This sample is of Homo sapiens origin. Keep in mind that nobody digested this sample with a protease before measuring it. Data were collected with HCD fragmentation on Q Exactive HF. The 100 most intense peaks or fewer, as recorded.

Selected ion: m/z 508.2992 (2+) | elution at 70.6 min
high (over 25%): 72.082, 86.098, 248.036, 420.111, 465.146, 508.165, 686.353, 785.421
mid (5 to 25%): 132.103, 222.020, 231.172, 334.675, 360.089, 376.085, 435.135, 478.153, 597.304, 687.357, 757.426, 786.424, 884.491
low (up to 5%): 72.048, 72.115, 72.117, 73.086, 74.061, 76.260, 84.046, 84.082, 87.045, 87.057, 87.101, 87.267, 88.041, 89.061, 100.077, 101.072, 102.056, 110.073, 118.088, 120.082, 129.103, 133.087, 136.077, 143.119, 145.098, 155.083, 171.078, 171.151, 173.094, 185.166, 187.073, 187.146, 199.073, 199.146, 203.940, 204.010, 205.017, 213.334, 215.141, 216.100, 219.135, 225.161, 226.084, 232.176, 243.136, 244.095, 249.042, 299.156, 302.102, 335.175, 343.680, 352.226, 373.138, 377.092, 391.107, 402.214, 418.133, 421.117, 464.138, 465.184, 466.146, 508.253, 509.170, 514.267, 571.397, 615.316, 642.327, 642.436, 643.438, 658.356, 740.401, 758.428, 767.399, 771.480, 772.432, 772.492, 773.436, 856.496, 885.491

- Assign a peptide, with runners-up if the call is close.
  REEVTAVVL, secure

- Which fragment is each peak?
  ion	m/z
imm V	72.082
imm V M+1	73.086
imm T	74.061
imm E-H2O	84.046
imm L/I	86.098
imm L/I M+1	87.101
imm E	102.056
y1	132.103
int(TA-CO)	145.098
int(TA-H2O)	155.083
int(VV-CO)	171.151
int(TA)	173.094
int(VV)	199.146
y2	231.172
y2 M+1	232.176
b5-H2O^2+	299.156
b6-H2O^2+	334.675
b6-H2O^2+ M+1	335.175
b6^2+	343.680
b4	514.267
b5-H2O	597.304
b5	615.316
a6	658.356
b6	686.353
b6 M+1	687.357
a7	757.426
a7 M+1	758.428
b7	785.421
b7 M+1	786.424
a8	856.496
b8	884.491
b8 M+1	885.491

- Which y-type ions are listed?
  y1 and y2.

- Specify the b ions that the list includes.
  b4, b5, b6, b7 and b8.

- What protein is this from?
  Tyrosine-protein kinase ABL2 (ABL2, P42684), residues 378 to 386.

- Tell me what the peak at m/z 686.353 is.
  The identity of the m/z 686.353 peak is b6: the first 6 residues (REEVTA), charge 1+.